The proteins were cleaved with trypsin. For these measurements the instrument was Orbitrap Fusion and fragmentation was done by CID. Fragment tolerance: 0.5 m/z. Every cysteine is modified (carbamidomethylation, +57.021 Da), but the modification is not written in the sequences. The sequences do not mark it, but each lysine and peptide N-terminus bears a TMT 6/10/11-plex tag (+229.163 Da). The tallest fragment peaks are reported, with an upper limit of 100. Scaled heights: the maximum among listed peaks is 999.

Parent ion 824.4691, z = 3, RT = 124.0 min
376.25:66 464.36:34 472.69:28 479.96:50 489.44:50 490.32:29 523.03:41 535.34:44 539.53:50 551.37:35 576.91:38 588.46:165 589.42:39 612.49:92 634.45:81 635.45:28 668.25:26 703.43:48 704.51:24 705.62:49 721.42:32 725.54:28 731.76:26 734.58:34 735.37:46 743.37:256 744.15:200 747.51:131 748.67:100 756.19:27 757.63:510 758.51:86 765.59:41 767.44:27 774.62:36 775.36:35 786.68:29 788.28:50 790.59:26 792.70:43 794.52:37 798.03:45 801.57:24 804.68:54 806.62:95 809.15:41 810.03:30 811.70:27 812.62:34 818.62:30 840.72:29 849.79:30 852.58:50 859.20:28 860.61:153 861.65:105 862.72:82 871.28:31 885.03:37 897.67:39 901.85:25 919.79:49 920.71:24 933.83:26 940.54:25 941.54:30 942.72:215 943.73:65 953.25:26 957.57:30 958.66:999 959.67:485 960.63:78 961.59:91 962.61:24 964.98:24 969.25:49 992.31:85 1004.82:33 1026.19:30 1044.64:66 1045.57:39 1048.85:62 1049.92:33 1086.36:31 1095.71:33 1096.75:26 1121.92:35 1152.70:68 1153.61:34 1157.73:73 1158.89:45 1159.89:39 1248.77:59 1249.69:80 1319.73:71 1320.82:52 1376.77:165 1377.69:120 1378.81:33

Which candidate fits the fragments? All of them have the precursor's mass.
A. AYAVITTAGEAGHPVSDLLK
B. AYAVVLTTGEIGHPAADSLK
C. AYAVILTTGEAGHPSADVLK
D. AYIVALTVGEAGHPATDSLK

The answer is AYAVILTTGEAGHPSADVLK, option C.

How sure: 0.99
Fragment ions: 376.25 -> y1, 464.36 -> b2, 489.44 -> y2, 535.34 -> b3, 588.46 -> y3, 589.42 -> y3 isotope, 612.49 -> y10++, 634.45 -> b4, 635.45 -> b4 isotope, 703.43 -> y4, 704.51 -> y4 isotope, 747.51 -> b5, 757.63 -> b13++, 774.62 -> y5, 806.62 -> y14++, 860.61 -> b6, 885.03 -> b16++, 942.72 -> b17++, 958.66 -> y7, 959.67 -> y7 isotope, 961.59 -> b7, 962.61 -> b7 isotope, 992.31 -> b18++, 1044.64 -> b8-H2O, 1045.57 -> b8-H2O isotope, 1095.71 -> y8, 1096.75 -> y8 isotope, 1152.70 -> y9, 1153.61 -> y9 isotope, 1248.77 -> b10, 1319.73 -> b11, 1320.82 -> b11 isotope, 1376.77 -> b12, 1377.69 -> b12 isotope